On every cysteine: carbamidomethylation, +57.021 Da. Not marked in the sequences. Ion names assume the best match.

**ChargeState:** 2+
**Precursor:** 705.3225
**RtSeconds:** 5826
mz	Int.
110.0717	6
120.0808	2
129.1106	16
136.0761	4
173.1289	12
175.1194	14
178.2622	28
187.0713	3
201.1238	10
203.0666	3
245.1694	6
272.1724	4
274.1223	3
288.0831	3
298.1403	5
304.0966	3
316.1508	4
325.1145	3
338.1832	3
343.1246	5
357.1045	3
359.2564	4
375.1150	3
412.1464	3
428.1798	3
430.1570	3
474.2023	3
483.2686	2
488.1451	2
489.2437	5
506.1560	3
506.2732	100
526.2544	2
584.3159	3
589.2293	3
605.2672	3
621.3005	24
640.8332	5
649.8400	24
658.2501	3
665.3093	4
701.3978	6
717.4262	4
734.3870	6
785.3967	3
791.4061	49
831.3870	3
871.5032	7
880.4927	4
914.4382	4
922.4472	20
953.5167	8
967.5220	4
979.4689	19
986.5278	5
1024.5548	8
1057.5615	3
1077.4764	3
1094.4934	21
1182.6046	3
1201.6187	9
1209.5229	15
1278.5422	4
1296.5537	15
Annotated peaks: {"175.1194": "y1+ +R", "338.1832": "y2+ +Y", "506.2732": "y4+ +PA", "621.3005": "y5+ +D", "734.3870": "y6+ +I", "791.4061": "y7+ +G", "922.4472": "y8+ +M", "979.4689": "y9+ +G", "1094.4934": "y10+ +N[Deamidated]", "1209.5229": "y11+ +D", "605.2672": "y11++", "1296.5537": "y12+ +S", "201.1238": "b2+ +IS", "316.1508": "b3+ +D", "489.2437": "y4-NH3+", "1077.4764": "y10-NH3+", "1278.5422": "y12-H2O+", "298.1403": "b3-H2O+", "658.2501": "b7-H2O+", "173.1289": "a2+", "203.0666": "internal-SD", "288.0831": "internal-DN[Deamidated]G", "304.0966": "internal-N[Deamidated]GM", "375.1150": "internal-SDN[Deamidated]G", "136.0761": "imm Y"}
Possible peptides: {"ISDN[Deamidated]GMGIDPAYR": "99%"}
Mods: deamidation on N4
Mass error: +0.8 ppm
Intensity explained: 62%
Bonds covered: 11 of 12
Protein: histidine kinase (RHE_CH00630, Q2KCJ0)
Species: Rhizobium etli
Residues the ladder does not order: P10-A11

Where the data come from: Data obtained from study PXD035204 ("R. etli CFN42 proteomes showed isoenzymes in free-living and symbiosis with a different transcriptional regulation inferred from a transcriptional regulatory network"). Sample from Rhizobium etli CFN 42. The proteins underwent trypsin digestion. Spectra from LTQ, fragmentation method HCD.